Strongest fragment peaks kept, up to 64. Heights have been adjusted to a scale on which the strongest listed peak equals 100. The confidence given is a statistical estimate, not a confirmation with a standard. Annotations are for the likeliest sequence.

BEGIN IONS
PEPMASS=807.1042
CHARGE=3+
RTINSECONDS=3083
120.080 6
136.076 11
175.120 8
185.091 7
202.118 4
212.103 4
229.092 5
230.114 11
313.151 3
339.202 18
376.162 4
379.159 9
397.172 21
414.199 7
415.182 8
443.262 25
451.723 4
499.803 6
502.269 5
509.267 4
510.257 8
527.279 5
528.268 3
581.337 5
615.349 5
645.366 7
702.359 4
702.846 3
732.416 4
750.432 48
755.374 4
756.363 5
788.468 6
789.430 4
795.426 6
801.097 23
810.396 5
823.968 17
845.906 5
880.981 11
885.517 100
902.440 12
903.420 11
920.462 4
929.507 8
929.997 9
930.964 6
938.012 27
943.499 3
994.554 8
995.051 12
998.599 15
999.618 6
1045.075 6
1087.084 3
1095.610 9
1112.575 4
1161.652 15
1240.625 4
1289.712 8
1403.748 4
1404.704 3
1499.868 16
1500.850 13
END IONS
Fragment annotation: [(175.120, "y(1)"), (202.118, "y(3)++"), (788.468, "y(7)"), (885.517, "y(8)"), (443.262, "y(8)++"), (998.599, "y(9)"), (499.803, "y(9)++"), (1161.652, "y(10)"), (581.337, "y(10)++"), (1289.712, "y(11)"), (645.366, "y(11)++"), (1499.868, "y(13)"), (750.432, "y(13)++"), (823.968, "y(14)++"), (880.981, "y(15)++"), (938.012, "y(16)++"), (994.554, "y(17)++"), (1045.075, "y(18)++"), (1095.610, "y(19)++"), (230.114, "b(2)"), (929.507, "y(16)-NH3++"), (1087.084, "y(19)-NH3++"), (212.103, "b(2)-H2O"), (313.151, "b(3)-H2O"), (414.199, "b(4)-H2O"), (415.182, "b(4)-NH3"), (527.279, "b(5)-H2O"), (528.268, "b(5)-NH3"), (755.374, "b(7)-H2O"), (756.363, "b(7)-NH3"), (902.440, "b(8)-H2O"), (903.420, "b(8)-NH3"), (1112.575, "b(10)-H2O"), (1240.625, "b(11)-H2O"), (943.499, "b(17)-H2O++"), (801.097, "prec-H2O+++"), (229.092, "int. NN"), (339.202, "int. PLQ"), (376.162, "int. NNF"), (502.269, "int. PLQY"), (615.349, "int. PLQYL"), (120.080, "imm. F"), (136.076, "imm. Y"), (995.051, "y(17)++ M+1")]
Assignment: QTTTINNFPLQYLPGSKLLDR
Reliability: very strong
Alternatives: none close
Molecular formula: C109H175N29O33 | Calculated mass: 2418.2907 Da | Error: +0.0 ppm | Order taken from the database: Q1-T2, P9-L10, G15-L18, L19-D20

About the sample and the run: Conditions of this sample: run type: standard. Peptide fragmentation: HCD. These are synthetic peptides, not a digest.